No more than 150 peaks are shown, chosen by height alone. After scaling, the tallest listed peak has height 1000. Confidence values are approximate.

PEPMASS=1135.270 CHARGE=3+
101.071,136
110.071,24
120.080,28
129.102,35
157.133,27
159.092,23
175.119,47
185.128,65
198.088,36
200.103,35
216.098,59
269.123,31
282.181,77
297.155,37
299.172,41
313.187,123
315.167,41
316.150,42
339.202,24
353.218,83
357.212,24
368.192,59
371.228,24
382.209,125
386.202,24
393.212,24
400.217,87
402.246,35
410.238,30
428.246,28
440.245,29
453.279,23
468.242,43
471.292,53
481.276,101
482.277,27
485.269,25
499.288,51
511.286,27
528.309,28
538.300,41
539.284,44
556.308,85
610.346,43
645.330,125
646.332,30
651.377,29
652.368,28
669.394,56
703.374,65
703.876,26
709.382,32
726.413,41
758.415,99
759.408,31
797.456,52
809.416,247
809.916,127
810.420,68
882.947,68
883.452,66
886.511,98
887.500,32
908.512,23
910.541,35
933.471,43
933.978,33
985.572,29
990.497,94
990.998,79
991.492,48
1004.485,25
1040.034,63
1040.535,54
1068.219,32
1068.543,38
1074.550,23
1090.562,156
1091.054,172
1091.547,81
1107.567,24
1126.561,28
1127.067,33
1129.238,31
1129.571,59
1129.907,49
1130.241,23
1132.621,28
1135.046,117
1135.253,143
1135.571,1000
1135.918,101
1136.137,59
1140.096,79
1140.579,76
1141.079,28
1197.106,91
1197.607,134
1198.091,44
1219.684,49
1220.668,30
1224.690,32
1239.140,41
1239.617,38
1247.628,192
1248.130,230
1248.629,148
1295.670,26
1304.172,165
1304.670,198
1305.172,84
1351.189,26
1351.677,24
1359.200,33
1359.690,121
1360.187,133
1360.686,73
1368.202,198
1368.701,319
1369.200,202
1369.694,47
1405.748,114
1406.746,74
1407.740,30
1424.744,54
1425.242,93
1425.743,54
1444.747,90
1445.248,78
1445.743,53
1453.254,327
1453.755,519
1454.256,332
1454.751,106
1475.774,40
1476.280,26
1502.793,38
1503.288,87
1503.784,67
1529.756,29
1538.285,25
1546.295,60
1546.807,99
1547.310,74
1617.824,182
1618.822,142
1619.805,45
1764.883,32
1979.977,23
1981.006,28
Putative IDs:
  IAQSVGIQLTNVTVNTFPDGESFVKINENIR, high
Elemental formula: C150H243N41O49
Theoretical neutral mass: 3402.7783 Da
Protein match: Ribose-phosphate pyrophosphokinase (prs, B2UL20)
Protein's organism: Akkermansia muciniphila
Order not shown by the fragments: I1-A2, P18-D19, G20-E21, S22-F23, N27-E28, N29-I30
Matched peaks:
mz,ion
1453.755,y26^2+ isotope
1454.256,y26^2+ 2nd isotope
1453.254,y26^2+
1368.701,y24^2+ isotope
809.416,y14^2+
1248.130,y22^2+ isotope
1369.200,y24^2+ 2nd isotope
1304.670,y23^2+ isotope
1368.202,y24^2+
1247.628,y22^2+
1617.824,y14
1091.054,y19^2+ isotope
1304.172,y23^2+
1090.562,y19^2+
1248.629,y22^2+ 2nd isotope
1618.822,y14 isotope
101.071,imm. Q
1197.607,y21^2+ isotope
1360.187,y24-NH3^2+ isotope
809.916,y14^2+ isotope
645.330,y5
382.209,b4-H2O
313.187,b3
1359.690,y24-NH3^2+
1405.748,y12
1454.751,y26^2+ 3rd isotope
481.276,b5-H2O
1546.807,y28^2+ isotope
758.415,y6
886.511,y7
990.497,y17^2+
1425.242,y25^2+ isotope
1197.106,y21^2+
1444.747,y26-NH3^2+
400.217,b4
1503.288,y27^2+ isotope
556.308,b6
1305.172,y23^2+ 2nd isotope
1091.547,y19^2+ 2nd isotope
1140.096,y20^2+
990.998,y17^2+ isotope
1445.248,y26-NH3^2+ isotope
1406.746,y12 isotope
1547.310,y28^2+ 2nd isotope
1360.686,y24-NH3^2+ 2nd isotope
882.947,y15^2+
810.420,y14^2+ 2nd isotope
1503.784,y27^2+ 2nd isotope
883.452,y15^2+ isotope
703.374,y12^2+
185.128,b2
1040.034,y18^2+
1546.295,y28^2+
216.098,internal QS
669.394,b7
1040.535,y18^2+ isotope
1424.744,y25^2+
1425.743,y25^2+ 2nd isotope
1445.743,y26-NH3^2+ 2nd isotope
471.292,a5
797.456,b8
499.288,b5
1219.684,y10
991.492,y17^2+ 2nd isotope
1369.694,y24^2+ 3rd isotope
175.119,y1
539.284,b6-NH3
610.346,y10^2+
933.471,y16^2+
315.167,internal QSV
299.172,internal GIQ
538.300,b6-H2O
1502.793,y27^2+
297.155,internal QSV-H2O
198.088,internal QS-H2O
200.103,internal AQ
910.541,b9
402.246,y3
1359.200,y24-H2O^2+
933.978,y16^2+ isotope
1224.690,b12
1764.883,y15
646.332,y5 isotope
1407.740,y12 2nd isotope
651.377,b7-H2O
985.572,y8
652.368,b7-NH3
120.080,imm. F
157.133,a2
482.277,b5-H2O isotope
703.876,y12^2+ isotope
1295.670,y23-NH3^2+
485.269,internal KINE
386.202,internal AQSV
357.212,internal SVGI
1979.977,y17

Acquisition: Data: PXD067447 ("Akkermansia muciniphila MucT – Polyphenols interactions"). Organism(s): Akkermansia muciniphila ATCC BAA-835. Proteolytic enzyme: trypsin. Instrument: Orbitrap Exploris 480 (fragmentation by HCD).